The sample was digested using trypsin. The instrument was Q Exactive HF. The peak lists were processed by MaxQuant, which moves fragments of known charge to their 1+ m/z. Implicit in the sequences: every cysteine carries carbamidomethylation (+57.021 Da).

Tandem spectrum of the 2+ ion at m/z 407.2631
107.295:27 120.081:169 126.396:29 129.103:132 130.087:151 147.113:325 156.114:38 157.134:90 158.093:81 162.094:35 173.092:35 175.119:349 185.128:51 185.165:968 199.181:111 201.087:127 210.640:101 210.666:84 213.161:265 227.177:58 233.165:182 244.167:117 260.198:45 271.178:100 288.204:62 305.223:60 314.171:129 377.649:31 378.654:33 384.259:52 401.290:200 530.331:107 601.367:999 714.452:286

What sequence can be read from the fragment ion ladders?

A neutral mass of 812.512 Da follows from the precursor at m/z 407.2631 with charge 2+.

We read the y series from the C-terminus, starting from water plus a proton (19.018):
y1 175.119: +156.101 = R
y2 288.204: +113.085 = L/I
y3 401.290: +113.086 = L/I
y4 530.331: +129.041 = E
y5 601.367: +71.036 = A
y6 714.452: +113.085 = L/I
What remains between the final y ion and the whole peptide (MH+)? 99.07 = V

Matched peptide: VLAELLR. Calculated mass: 812.512 Da. Caveat: nothing in these steps tells L from I.

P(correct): 99%
Labelled peaks: 601.367 y5; 185.165 a2; 175.119 y1; 714.452 y6; 213.161 b2; 401.290 y3; 314.171 int LAE; 201.087 int AE; 199.181 int LL-CO; 530.331 y4; 271.178 y2-NH3; 157.134 int LA-CO; 158.093 y1-NH3; 288.204 y2; 227.177 int LL; 384.259 y3-NH3; 185.128 int LA; 173.092 int AE-CO